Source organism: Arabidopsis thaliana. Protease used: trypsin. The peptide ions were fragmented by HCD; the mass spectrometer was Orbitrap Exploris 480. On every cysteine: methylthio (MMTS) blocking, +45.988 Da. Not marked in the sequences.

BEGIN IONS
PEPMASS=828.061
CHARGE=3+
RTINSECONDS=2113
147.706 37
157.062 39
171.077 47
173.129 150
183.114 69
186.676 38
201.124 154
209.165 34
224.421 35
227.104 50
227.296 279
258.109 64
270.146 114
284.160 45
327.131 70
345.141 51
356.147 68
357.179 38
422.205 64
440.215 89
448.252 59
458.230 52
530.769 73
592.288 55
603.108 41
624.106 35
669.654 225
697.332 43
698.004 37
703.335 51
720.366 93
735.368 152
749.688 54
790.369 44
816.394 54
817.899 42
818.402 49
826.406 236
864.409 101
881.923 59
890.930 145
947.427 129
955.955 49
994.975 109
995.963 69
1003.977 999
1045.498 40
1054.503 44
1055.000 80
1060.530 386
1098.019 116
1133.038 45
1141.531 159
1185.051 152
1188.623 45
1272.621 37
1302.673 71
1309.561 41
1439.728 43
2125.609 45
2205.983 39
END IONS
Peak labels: 1003.98: y18(2+) | 1060.53: y10 | 826.41: y15(2+) | 1141.53: y21(2+) | 201.12: b2 | 735.37: y7 | 1185.05: y22(2+) | 173.13: a2 | 890.93: y16(2+) | 1098.02: y20(2+) | 270.15: b3-18 | 994.98: y18-18(2+) | 864.41: y8 | 720.37: y13(2+) | 1055.00: y19(2+)+i | 530.77: y10(2+) | 1302.67: y12 | 183.11: b2-18 | 356.15: PEE internal | 448.25: y4 | 881.92: y16-18(2+) | 592.29: PDHNK internal | 458.23: b5-18 | 227.10: PE internal | 818.40: y15-17(2+)+i | 1188.62: y11 | 790.37: y22(3+) | 1054.50: y19(2+) | 1439.73: y13 | 817.90: y15-17(2+) | 1045.50: y19-18(2+) | 357.18: b4-18
Possible identities:
- LSSSTPEEPDHNKPVEGTETATR | confident, 99%
Chemical formula: C102H164N30O42 | Matched intensity: 68% | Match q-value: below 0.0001 | Observed mass: 2481.161 Da | Residues whose order the peaks leave open: P6-E7, P9-D10, P14-V15, G17-E19, T20-R23